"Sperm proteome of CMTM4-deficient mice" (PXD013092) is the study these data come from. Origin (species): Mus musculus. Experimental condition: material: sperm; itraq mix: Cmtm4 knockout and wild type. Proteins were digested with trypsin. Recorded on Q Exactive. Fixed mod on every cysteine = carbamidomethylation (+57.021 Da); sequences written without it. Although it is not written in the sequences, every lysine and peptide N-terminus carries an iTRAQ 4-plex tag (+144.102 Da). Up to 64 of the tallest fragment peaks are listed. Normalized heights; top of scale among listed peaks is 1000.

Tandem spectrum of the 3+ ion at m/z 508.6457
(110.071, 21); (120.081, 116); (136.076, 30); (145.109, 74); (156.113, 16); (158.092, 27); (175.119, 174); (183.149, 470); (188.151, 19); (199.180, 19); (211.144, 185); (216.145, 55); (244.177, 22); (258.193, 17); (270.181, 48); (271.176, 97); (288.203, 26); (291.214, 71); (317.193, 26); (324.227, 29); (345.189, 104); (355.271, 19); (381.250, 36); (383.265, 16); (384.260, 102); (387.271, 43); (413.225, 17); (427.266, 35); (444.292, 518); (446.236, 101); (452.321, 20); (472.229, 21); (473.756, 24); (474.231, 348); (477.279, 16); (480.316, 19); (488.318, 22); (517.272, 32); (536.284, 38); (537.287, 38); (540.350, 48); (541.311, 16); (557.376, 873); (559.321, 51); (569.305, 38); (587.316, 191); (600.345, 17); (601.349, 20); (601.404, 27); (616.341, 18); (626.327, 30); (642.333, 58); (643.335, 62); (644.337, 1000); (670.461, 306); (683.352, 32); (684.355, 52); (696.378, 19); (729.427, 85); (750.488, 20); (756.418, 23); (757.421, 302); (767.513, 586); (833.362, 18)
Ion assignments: 175.12 is y1, 288.20 is y2, 387.27 is y3, 444.29 is y4, 557.38 is y5, 670.46 is y6, 767.51 is y7, 384.26 is y7^2, 216.15 is b1, 345.19 is b2, 474.23 is b3, 587.32 is b4, 644.34 is b5, 757.42 is b6, 158.09 is y1-NH3, 271.18 is y2-NH3, 427.27 is y4-NH3, 540.35 is y5-NH3, 750.49 is y7-NH3, 569.31 is b4-H2O, 626.33 is b5-H2O, 188.15 is a1, 317.19 is a2, 446.24 is a3, 559.32 is a4, 616.34 is a5, 729.43 is a6, 183.15 is int(LP-CO), 211.14 is int(LP), 270.18 is int(LGV), 324.23 is int(LPI), 381.25 is int(LGLP), 383.27 is int(ILGV), 480.32 is int(PILGV), 145.11 is intact tag
Top candidate: AEELGLPILGVLR, confident, 99%
Matched intensity: 87%
Backbone bonds with an ion: 12 of 12
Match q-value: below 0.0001